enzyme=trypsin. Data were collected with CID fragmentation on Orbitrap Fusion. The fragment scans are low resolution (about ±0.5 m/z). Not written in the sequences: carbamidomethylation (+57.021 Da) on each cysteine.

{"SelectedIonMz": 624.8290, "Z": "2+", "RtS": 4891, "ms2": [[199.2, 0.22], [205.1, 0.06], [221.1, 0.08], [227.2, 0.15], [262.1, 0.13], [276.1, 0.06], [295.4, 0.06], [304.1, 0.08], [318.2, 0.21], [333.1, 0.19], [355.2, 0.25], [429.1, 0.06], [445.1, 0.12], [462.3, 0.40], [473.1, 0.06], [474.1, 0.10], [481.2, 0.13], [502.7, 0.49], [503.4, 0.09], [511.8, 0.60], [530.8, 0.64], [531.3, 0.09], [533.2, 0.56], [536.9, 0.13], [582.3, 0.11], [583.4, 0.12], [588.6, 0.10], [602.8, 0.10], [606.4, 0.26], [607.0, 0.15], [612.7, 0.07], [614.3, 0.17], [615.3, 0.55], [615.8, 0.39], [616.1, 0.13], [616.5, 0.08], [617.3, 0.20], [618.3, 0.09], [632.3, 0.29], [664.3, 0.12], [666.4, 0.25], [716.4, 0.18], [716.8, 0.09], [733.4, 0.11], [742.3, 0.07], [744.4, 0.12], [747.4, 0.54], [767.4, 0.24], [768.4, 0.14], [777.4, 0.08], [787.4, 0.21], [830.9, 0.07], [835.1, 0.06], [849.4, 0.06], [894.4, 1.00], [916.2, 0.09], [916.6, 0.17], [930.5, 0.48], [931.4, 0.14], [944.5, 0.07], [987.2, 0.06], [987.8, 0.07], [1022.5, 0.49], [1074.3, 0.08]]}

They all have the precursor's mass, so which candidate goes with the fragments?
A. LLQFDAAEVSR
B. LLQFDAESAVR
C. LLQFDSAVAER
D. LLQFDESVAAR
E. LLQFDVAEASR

E, which is LLQFDVAEASR. Totals of matched b and y ions: 12 for A, 10 for B, 12 for C, 11 for D and 18 for E.

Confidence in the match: 0.99
Fragment assignments:
- 199.2: a2
- 227.2: b2
- 262.1: y2
- 333.1: y3
- 355.2: b3
- 462.3: y4
- 511.8: y9++
- 533.2: y5
- 614.3: y6-H2O
- 615.8: precursor-H2O++
- 617.3: b5
- 618.3: b5 isotope
- 632.3: y6
- 716.4: b6
- 747.4: y7
- 787.4: b7
- 894.4: y8
- 916.6: b8
- 1022.5: y9